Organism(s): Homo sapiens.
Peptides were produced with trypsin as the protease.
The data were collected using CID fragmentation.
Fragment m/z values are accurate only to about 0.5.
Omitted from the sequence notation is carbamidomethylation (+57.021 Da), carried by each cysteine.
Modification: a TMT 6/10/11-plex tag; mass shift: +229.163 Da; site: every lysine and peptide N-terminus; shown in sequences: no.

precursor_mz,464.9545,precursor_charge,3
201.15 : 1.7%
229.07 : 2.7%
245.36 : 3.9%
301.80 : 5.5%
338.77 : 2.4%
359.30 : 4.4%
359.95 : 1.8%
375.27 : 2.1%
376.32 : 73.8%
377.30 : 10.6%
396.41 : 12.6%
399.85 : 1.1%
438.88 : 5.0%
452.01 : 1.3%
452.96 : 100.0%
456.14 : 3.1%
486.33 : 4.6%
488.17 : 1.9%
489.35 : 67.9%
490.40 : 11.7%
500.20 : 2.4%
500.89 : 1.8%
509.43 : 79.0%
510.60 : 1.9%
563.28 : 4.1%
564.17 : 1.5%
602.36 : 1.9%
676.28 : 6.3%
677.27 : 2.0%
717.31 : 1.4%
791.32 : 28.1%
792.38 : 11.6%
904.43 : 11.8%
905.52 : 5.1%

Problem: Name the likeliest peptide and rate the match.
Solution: M(+15.99)LDSVLLK
How sure: 85%
Close rivals: DFAIDIIK (confidence 5%)
The evidence is split between these peptides.

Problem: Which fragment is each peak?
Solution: 245.36 [y2++], 301.80 [y3++], 359.30 [y1-NH3], 376.32 [y1], 396.41 [b5++], 452.96 [b6++], 489.35 [y2], 791.32 [b5], 792.38 [b5 isotope], 904.43 [b6], 905.52 [b6 isotope]

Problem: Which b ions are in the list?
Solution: b5 and b6.